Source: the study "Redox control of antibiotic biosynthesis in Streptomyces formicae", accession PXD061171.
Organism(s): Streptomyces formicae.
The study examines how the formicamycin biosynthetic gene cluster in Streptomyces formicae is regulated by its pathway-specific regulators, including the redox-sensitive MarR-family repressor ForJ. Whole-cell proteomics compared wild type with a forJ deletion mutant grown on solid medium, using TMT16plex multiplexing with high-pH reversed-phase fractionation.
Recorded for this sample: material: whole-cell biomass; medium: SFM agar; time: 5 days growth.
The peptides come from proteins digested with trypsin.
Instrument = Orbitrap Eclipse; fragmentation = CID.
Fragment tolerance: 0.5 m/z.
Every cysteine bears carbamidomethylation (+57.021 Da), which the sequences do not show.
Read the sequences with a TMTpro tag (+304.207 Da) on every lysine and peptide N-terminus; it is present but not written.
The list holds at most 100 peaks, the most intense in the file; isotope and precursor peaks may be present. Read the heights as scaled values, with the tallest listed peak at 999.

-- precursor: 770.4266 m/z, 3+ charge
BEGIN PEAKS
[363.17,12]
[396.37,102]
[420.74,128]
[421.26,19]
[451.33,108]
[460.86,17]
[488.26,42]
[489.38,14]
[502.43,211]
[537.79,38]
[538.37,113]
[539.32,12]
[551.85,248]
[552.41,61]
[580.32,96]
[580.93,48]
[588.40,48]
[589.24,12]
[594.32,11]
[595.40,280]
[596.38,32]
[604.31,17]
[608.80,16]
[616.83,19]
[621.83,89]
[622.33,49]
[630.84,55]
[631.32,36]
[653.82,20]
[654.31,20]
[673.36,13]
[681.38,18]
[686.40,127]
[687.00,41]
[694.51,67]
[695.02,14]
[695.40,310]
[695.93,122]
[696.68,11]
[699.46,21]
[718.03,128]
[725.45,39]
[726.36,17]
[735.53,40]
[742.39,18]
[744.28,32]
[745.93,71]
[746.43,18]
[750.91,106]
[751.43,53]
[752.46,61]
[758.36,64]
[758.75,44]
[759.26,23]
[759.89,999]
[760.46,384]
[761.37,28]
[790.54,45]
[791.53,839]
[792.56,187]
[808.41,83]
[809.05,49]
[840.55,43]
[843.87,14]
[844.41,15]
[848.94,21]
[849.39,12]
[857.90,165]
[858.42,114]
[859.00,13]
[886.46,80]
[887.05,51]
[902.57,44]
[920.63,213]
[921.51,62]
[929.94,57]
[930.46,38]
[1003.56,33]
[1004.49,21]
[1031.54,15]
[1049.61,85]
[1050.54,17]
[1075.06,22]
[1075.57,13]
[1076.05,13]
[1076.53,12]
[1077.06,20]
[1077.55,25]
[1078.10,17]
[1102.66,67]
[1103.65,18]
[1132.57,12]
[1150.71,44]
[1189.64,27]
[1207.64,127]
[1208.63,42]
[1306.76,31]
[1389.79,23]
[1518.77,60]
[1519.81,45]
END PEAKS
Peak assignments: y5++ at 396.37 | b5++ at 420.74 | y1 at 451.33 | b6++ at 502.43 | y2 at 538.37 | y2 13C at 539.32 | b7++ at 551.85 | b8++ at 580.32 | b3 at 588.40 | b3 13C at 589.24 | y3 at 595.40 | y3 13C at 596.38 | b9-H2O++ at 621.83 | b9++ at 630.84 | y10++ at 653.82 | b10-H2O++ at 686.40 | y4 at 694.51 | b10++ at 695.40 | b4 at 725.45 | b4 13C at 726.36 | y11++ at 735.53 | b11-H2O++ at 750.91 | b11++ at 759.89 | y5 at 791.53 | y5 13C at 792.56 | b12++ at 808.41 | b5 at 840.55 | b13-H2O++ at 848.94 | b13++ at 857.90 | b14++ at 886.46 | y6 at 920.63 | y6 13C at 921.51 | b15++ at 929.94 | b6 at 1003.56 | b6 13C at 1004.49 | y7 at 1049.61 | y7 13C at 1050.54 | b7 at 1102.66 | b7 13C at 1103.65 | y8 at 1150.71 | y9-H2O at 1189.64 | y9 at 1207.64 | y9 13C at 1208.63 | y10 at 1306.76 | b10 at 1389.79 | b11 at 1518.77 | b11 13C at 1519.81
Candidates, best first:
- AIVHDYVGTEEPVGSK [99%]
Mods: only the fixed ones
Molecular formula: C91[13C]14H167N21[15N]4O32
Intensity explained: 73%
Bond coverage: 13 of 15
Protein's organism: Streptomyces formicae
Measured neutral mass: 2308.258 Da
Order not shown by the fragments: A1-V3